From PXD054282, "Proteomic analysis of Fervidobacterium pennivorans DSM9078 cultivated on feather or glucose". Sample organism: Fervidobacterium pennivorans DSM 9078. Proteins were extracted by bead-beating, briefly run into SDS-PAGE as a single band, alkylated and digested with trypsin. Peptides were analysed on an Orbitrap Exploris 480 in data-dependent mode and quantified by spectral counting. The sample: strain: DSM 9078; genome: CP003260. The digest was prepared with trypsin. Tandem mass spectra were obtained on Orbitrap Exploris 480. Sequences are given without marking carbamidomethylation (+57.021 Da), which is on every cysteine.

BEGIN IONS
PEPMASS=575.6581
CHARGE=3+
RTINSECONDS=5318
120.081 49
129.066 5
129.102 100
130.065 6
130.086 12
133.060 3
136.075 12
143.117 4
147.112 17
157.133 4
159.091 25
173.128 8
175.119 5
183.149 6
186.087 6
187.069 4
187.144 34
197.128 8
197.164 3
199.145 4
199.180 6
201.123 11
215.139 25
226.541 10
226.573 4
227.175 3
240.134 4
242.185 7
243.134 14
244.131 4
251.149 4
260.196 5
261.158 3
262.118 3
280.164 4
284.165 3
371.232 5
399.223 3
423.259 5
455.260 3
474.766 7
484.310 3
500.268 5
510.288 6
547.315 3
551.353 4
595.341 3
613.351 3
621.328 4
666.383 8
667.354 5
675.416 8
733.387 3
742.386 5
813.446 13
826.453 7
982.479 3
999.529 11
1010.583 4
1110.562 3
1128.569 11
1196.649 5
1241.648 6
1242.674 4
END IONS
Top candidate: LKEIIEWFDKYLK (low); LKEILEWFDKYLK (low)
Mass alone cannot separate the I and L versions.
Neutral mass: 1723.952 Da
Labelled peaks (top candidate): imm F at 120.081; y1-18 at 129.102; y1-17 at 130.086; imm Y at 136.075; y1 at 147.112; imm W at 159.091; b2 at 242.185; y2 at 260.196; b3 at 371.232; y3 at 423.259; b4 at 484.310; y7(2+) at 500.268; y4 at 551.353; y9(2+) at 621.328; y5 at 666.383; b11(2+) at 733.387; y11(2+) at 742.386; y6 at 813.446; y7 at 999.529; y8-18 at 1110.562; y8 at 1128.569; y9 at 1241.648